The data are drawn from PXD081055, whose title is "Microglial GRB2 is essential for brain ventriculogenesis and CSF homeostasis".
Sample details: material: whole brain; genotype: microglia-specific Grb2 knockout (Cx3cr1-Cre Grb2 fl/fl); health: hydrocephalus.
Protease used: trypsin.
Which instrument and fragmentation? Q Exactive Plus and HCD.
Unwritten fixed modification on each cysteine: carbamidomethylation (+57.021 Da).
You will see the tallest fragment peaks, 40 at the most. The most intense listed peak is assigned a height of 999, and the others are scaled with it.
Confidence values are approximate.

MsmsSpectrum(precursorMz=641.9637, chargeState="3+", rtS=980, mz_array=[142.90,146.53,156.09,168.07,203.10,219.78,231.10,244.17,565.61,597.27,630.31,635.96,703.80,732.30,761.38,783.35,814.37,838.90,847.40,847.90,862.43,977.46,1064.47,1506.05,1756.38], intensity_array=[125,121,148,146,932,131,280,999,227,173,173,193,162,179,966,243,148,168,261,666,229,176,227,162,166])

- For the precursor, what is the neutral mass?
  Using (m/z − 1.00728) × 3, the mass is 1922.869 Da.

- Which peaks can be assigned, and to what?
  * 203.10 = a2
* 231.10 = b2
* 244.17 = y2
* 635.96 = parent-H2O(3+)
* 703.80 = b13-H2O(2+)
* 761.38 = y7
* 783.35 = y14(2+)
* 847.40 = y15(2+)
* 862.43 = y8
* 977.46 = y9

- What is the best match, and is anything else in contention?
  - TEKEEDKSDTSSSQQPK, 99%

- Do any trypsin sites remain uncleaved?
  Uncut after K3 and K7; total 2.

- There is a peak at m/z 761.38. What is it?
  m/z: 761.38 | Ion: y7 | Description: the last 7 residues (SSSQQPK), charge 1+

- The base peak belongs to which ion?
  That peak, m/z 244.17, is y2: the last 2 residues (PK), charge 1+.